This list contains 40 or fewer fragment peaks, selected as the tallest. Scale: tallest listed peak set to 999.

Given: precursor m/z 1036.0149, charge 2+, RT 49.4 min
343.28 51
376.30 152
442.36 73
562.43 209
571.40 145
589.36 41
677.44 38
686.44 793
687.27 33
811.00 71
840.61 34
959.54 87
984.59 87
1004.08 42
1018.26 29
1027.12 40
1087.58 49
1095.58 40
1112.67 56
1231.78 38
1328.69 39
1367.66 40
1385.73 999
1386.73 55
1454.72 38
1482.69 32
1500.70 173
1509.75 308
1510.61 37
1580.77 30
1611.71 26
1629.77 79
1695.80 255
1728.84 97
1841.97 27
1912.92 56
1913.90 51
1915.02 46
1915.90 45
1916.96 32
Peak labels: 376.30 y1 | 562.43 y3 | 677.44 y4 | 840.61 y5 | 984.59 y7 | 1112.67 y8 | 1328.69 y10 | 1385.73 y11 | 1500.70 y12 | 1629.77 y13 | 1728.84 y14 | 343.28 b1 | 442.36 b2 | 571.40 b3 | 686.44 b4 | 959.54 b7 | 1087.58 b8 | 1231.78 b10 | 1509.75 b12 | 1580.77 b13 | 1695.80 b14 | 1095.58 y8-NH3 | 1367.66 y11-H2O | 1482.69 y12-H2O | 1611.71 y13-H2O | 1027.12 parent-H2O 2+ | 687.27 b4 M+1 | 1386.73 y11 M+1 | 1510.61 b12 M+1
Top candidate: [TMT6plex]-IVEN[Deamidated]GSEQGSYDADK[TMT6plex] (prob. 99%)
PTMs: a TMT 6/10/11-plex tag on the N-terminus, deamidation on N4 and a TMT 6/10/11-plex tag on K15
Mass error: -0.3 ppm
Bonds covered: 12 of 14
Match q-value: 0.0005
Source protein: Protein SHQ1 homolog (SHQ1, Q6PI26)
Residues: 55-69
Organism: Homo sapiens

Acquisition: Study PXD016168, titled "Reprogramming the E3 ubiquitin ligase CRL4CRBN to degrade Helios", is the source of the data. Taxonomy: Homo sapiens. Protein cleavage by trypsin. Fragment spectra were generated by CID and measured on Orbitrap Fusion Lumos. Fragment tolerance: 0.5 m/z.